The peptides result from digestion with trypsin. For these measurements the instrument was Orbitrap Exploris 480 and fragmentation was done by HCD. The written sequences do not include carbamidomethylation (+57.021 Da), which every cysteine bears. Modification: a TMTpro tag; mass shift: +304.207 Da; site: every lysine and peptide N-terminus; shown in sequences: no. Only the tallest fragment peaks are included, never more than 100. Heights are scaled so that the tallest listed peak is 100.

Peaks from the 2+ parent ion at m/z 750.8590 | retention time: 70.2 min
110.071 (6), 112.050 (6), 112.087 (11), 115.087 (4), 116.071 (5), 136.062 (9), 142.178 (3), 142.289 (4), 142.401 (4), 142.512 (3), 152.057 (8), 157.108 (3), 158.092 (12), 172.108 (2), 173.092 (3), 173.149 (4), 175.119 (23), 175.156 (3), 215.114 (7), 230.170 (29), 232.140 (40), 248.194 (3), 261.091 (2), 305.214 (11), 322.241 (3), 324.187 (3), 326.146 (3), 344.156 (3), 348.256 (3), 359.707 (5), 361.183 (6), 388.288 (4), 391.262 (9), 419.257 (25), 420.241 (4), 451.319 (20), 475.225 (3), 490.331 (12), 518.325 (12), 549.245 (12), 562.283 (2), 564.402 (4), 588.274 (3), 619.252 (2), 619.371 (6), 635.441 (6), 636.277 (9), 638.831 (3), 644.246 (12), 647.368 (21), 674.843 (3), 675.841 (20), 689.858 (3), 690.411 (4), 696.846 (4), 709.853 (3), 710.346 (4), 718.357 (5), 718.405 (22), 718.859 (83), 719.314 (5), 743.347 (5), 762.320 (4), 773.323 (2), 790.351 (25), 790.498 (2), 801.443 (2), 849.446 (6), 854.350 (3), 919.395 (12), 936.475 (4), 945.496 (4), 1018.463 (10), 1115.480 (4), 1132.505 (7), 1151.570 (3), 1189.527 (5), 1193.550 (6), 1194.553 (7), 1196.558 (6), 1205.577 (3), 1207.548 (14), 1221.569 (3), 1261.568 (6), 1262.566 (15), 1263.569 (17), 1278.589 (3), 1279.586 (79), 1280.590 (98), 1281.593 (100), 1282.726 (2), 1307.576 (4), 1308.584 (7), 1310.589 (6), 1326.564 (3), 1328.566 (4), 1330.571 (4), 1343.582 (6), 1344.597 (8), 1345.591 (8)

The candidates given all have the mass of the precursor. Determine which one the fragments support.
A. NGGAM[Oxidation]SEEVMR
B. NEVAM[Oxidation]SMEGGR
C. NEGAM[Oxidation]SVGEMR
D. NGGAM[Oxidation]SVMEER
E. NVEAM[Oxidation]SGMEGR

NVEAM[Oxidation]SGMEGR (E).

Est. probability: 0.98
Explained peaks: 112.087 R-NH3 immonium | 157.108 y1-H2O | 158.092 y1-NH3 | 175.119 y1 | 215.114 y2-NH3 | 232.140 y2 | 305.214 tag ion | 344.156 y3-NH3 | 361.183 y3 | 391.262 a1 | 419.257 b1 | 490.331 a2 | 518.325 b2 | 549.245 y5 | 619.252 y6-NH3 | 619.371 a3 | 636.277 y6 | 647.368 b3 | 690.411 a4 | 718.405 b4 | 718.859 p-CH4SO++ | 719.314 y7-CH4SO | 790.351 y8-CH4SO | 801.443 b5-CH4SO | 854.350 y8 | 919.395 y9-CH4SO | 945.496 b7-CH4SO | 1018.463 y10-CH4SO | 1205.577 b9-CH4SO | 1308.584 b10-H2O